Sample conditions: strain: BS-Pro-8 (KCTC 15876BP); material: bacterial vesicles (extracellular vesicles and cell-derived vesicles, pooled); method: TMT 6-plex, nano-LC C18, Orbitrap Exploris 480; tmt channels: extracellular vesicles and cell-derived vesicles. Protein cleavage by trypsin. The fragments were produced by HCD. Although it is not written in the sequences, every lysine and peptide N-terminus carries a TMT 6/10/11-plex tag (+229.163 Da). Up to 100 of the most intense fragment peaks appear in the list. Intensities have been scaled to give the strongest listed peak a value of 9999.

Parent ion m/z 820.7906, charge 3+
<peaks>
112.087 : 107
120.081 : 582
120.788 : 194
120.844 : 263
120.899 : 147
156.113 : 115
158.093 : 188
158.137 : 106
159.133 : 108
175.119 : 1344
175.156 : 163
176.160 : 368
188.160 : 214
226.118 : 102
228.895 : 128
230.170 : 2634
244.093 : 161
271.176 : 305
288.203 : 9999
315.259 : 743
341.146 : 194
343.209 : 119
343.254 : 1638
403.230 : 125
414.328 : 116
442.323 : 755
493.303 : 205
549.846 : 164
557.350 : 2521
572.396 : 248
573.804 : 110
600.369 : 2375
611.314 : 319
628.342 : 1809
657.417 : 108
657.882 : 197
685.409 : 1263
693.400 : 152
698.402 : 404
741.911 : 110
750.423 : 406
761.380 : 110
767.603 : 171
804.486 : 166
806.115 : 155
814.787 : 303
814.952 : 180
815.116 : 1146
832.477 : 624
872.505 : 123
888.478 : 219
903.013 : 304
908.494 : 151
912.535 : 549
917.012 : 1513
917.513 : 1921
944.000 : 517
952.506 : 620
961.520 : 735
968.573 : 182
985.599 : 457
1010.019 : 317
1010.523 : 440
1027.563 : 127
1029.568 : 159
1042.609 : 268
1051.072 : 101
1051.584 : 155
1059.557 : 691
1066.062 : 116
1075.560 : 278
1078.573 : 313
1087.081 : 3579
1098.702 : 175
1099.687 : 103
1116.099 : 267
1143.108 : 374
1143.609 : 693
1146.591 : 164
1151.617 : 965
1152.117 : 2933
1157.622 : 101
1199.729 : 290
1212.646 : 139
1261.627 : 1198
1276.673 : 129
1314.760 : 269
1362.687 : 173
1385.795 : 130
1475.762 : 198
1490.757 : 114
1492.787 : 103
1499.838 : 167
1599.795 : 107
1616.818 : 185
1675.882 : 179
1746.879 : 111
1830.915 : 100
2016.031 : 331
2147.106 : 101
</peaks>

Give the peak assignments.
y1 +R 175.119 | y2 +L 288.203 | y3 +D 403.230 | y5 +PQ 628.342 | y6 +K 985.599 | y6^2 493.303 | y7^2 +I 549.846 | y8 +T 1199.729 | y8^2 600.369 | y9 +D 1314.760 | y9^2 657.882 | y10 +A 1385.795 | y10^2 693.400 | y11 +N 1499.838 | y11^2 750.423 | y12^2 +E 814.952 | y13^2 +F 888.478 | y14^2 +Q 952.506 | y15^2 +D 1010.019 | y16^2 +V 1059.557 | b1 +I 343.254 | b2 +V 442.323 | b3 +D 557.350 | b4 +Q 685.409 | b5 +F 832.477 | b6 +E 961.520 | b7 +N 1075.560 | b8 +A 1146.591 | b9 +D 1261.627 | b11 +TI 1475.762 | b12^2 +K 917.012 | b14^2 +PQ 1029.568 | b15^2 +D 1087.081 | y1-NH3 158.093 | y2-NH3 271.176 | y5-NH3 611.314 | y6-NH3 968.573 | y11-NH3^2 741.911 | y14-NH3^2 944.000 | b12-NH3^2 908.494 | b15-NH3^2 1078.573 | a1 315.259 | a2 414.328 | a4 657.417 | a5 804.486 | precursor-H2O^3 814.787 | precursor-NH3^3 815.116 | int. PQ 226.118 | int. DQ 244.093 | int. PQD 341.146 | int. TIK 572.396 | int. KPQD 698.402 | imm(R-NH3) 112.087 | imm(F) 120.081 | cleaved tag 230.170 | b12^2+i 917.513 | y15^2+i 1010.523

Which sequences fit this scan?
IVDQFENADTIKPQDLR
Assignment confidence: confident, 99%

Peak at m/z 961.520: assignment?
Assignment for m/z 961.520: b6, i.e. the first 6 residues (IVDQFE), charge 1+.